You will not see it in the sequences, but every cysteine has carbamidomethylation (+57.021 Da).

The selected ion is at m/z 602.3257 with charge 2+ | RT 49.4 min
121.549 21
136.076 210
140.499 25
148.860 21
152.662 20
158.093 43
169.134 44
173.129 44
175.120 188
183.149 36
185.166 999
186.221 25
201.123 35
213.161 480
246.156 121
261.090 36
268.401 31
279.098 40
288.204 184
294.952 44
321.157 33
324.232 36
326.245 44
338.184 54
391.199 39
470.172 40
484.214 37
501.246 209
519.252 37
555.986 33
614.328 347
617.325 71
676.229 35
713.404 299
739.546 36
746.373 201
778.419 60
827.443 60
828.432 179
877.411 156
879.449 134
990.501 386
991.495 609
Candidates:
#1 LVYN(deam)VLYYR - 0.99
PTMs: deamidation on N4; Matched intensity: 64%
Explained peaks:
121.549 21 ?
136.076 210 imm. Y
140.499 25 ?
148.860 21 ?
152.662 20 ?
158.093 43 y1-NH3
169.134 44 ?
173.129 44 ?
175.120 188 y1
183.149 36 ?
185.166 999 a2
186.221 25 ?
201.123 35 ?
213.161 480 b2
246.156 121 ?
261.090 36 ?
268.401 31 ?
279.098 40 YN(deam) internal
288.204 184 ?
294.952 44 ?
321.157 33 y2-NH3
324.232 36 ?
326.245 44 ?
338.184 54 y2
391.199 39 ?
470.172 40 ?
484.214 37 y3-NH3
501.246 209 y3
519.252 37 ?
555.986 33 ?
614.328 347 y4
617.325 71 ?
676.229 35 ?
713.404 299 y5
739.546 36 ?
746.373 201 ?
778.419 60 ?
827.443 60 ?
828.432 179 y6
877.411 156 ?
879.449 134 ?
990.501 386 ?
991.495 609 y7

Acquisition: organism=Homo sapiens. Enzymatic digestion was performed using trypsin. Fragmentation: HCD.